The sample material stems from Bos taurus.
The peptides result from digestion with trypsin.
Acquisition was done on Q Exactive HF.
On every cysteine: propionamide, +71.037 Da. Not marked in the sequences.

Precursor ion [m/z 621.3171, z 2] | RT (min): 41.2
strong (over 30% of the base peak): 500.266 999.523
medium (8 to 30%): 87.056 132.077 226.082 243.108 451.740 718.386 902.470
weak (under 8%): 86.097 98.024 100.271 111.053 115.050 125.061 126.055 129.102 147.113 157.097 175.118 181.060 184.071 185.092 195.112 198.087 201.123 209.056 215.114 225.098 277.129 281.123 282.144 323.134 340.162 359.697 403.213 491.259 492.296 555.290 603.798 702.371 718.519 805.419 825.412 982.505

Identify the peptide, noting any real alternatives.
NQPPSPEFVAR (confidence 99%)

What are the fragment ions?
m/z 500.27: y9^2
m/z 999.52: y9
m/z 902.47: y8
m/z 243.11: b2
m/z 226.08: b2-NH3
m/z 718.39: y6
m/z 451.74: y8^2
m/z 87.06: a1
m/z 359.70: y6^2
m/z 805.42: y7
m/z 340.16: b3
m/z 282.14: int PPS
m/z 492.30: y4
m/z 185.09: int PS
m/z 175.12: y1
m/z 157.10: int PS-CO
m/z 403.21: y7^2
m/z 491.26: y9-H2O^2
m/z 982.51: y9-NH3
m/z 225.10: b2-H2O
m/z 195.11: int PP
m/z 215.11: a2
m/z 555.29: y10-H2O^2
m/z 323.13: b3-NH3

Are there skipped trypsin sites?
It has none.

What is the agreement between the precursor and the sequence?
Against the calculated m/z of 621.3173, the error is -0.3 ppm.